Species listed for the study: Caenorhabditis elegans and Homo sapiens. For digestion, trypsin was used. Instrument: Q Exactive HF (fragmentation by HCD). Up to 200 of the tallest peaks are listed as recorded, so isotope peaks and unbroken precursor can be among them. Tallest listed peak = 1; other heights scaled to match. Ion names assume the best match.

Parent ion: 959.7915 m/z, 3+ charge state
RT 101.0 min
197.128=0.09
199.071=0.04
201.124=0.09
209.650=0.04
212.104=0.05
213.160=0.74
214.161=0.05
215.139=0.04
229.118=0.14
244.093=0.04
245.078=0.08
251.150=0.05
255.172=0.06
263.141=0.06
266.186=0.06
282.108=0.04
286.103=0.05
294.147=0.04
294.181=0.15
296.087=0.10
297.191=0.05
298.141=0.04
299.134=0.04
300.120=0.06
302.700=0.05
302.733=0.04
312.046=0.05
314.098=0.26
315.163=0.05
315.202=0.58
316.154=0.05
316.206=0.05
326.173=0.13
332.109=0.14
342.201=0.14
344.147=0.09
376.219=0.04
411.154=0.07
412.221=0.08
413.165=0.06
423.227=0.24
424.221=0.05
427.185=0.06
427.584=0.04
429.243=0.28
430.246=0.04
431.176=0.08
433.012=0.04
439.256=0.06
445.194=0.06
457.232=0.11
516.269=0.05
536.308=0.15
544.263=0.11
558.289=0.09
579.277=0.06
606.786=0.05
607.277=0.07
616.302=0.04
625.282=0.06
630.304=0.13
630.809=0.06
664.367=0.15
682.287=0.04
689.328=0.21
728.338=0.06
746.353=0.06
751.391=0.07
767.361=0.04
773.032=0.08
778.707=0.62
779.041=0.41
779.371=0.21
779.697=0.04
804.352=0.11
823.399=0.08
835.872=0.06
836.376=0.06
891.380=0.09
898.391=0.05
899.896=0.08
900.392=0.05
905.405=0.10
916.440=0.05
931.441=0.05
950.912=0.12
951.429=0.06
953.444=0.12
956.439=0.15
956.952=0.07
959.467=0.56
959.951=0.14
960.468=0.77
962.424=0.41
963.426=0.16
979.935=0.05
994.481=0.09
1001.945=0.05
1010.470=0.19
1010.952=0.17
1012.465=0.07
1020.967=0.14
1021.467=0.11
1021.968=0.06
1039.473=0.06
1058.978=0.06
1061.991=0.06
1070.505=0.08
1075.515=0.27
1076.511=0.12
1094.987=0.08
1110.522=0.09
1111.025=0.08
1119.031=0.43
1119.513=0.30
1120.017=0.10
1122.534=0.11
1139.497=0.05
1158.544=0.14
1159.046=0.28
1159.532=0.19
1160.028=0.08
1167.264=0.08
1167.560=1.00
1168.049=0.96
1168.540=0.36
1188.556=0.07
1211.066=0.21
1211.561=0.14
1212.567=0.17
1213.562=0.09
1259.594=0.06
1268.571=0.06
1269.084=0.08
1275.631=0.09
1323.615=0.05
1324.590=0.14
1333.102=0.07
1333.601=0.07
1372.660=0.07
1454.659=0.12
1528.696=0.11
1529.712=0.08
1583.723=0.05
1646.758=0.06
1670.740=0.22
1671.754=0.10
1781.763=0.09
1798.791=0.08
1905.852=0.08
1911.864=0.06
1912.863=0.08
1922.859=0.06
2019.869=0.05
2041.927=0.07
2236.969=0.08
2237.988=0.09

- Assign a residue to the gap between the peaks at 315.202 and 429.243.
  The spacing of 114.041 matches asparagine (N), whose residue mass is 114.043.

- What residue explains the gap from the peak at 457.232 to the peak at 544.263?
  The distance between the peaks is 87.031, which fits the residue mass of serine (S), 87.032.

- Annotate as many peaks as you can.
  int. PV (197.128); y2-NH3 (201.124); int. NP (212.104); b2 (213.160); b2 iso1 (214.161); int. VE (229.118); int. EN (244.093); int. ED (245.078); int. HL (251.150); int. DSP-H2O (282.108); int. PPV (294.181); y3-H2O (297.191); int. DSP (300.120); int. EDS-H2O (314.098); y3 (315.202); y3 iso1 (316.206); int. PVE (326.173); int. EDS (332.109); b3 (342.201); int. VED (344.147); y4-NH3 (412.221); y4 (429.243); y4 iso1 (430.246); int. VEDS (431.176); int. PVEL (439.256); b4 (457.232); a5 (516.269); int. PPVEL (536.308); b5 (544.263); y5 (558.289); y11++ (606.786); int. PPVELQ (664.367); y6 (689.328); y7 (804.352); y15++ (835.872); y15++ iso1 (836.376); y16-NH3++ (891.380); y16++ (899.896); y16++ iso1 (900.392); y8 (905.405); y17++ (956.439); y9 (962.424); y9 iso1 (963.426); y18-NH3++ (1012.465); y18++ (1020.967); y18++ iso1 (1021.467); y18++ iso2 (1021.968); y19-NH3++ (1061.991); y19++ (1070.505); y10 (1075.515); y10 iso1 (1076.511); y20-NH3++ (1110.522); y20-NH3++ iso1 (1111.025); y20++ (1119.031); y21-H2O++ (1158.544); y21-NH3++ (1159.046); y21++ (1167.560); y22++ (1211.066); y22++ iso1 (1211.561); y11 (1212.567); y11 iso1 (1213.562); y23-H2O++ (1259.594); y23++ (1268.571); y12-NH3 (1323.615); y24-NH3++ (1324.590); y24++ (1333.102); y24++ iso1 (1333.601); y13 (1454.659); y14 (1583.723); y15 (1670.740); y15 iso1 (1671.754); y16-NH3 (1781.763); y16 (1798.791); y17 (1911.864); y17 iso1 (1912.863)

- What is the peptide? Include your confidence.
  {"IVEDSPPVELQSENQHLGTDMENPAK": "99%"}

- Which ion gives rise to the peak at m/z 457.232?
  At m/z 457.232 the ion is b4, which denotes the first 4 residues (IVED), charge 1+.

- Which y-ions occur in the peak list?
  y3, y4, y5, y6, y7, y8, y9, y10, y11, y13, y14, y15, y16, y17, y18, y19, y20, y21, y22, y23 and y24.